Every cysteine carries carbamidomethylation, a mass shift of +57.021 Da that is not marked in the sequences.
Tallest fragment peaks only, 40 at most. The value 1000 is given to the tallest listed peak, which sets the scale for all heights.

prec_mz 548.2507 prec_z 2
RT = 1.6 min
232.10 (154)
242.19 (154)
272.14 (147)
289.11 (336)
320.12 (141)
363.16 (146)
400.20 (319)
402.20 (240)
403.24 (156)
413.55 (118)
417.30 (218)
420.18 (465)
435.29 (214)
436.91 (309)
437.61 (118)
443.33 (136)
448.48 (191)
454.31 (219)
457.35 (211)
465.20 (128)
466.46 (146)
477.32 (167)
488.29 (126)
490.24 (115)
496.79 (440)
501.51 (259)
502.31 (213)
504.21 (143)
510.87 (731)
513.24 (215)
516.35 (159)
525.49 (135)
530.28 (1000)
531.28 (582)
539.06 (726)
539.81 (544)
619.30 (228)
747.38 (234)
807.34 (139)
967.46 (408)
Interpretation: KCASGDKCIG 99%
Share of listed intensity explained: 32% | Cleavages seen: 7 of 9 | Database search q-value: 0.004 | Protein: Low-density lipoprotein receptor-related protein 2 (LRP2, P98164) | Residues: 1193-1202 | Precursor neutral mass: 1094.487 Da
Identified fragments:
ion	m/z
b9(2+)	510.87
p-H2O(2+)	539.06
y9	967.46
b2	289.11
b7	747.38
b6	619.30
b8(2+)	454.31
y4	477.32
b2-NH3	272.14
b5	504.21
y8	807.34

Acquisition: Organism(s): Homo sapiens. Sample details: method: Orbitrap Fusion Lumos, chymotrypsin digest, CID. For digestion, chymotrypsin was used. Fragmentation by CID. Fragment m/z values are accurate only to about 0.5.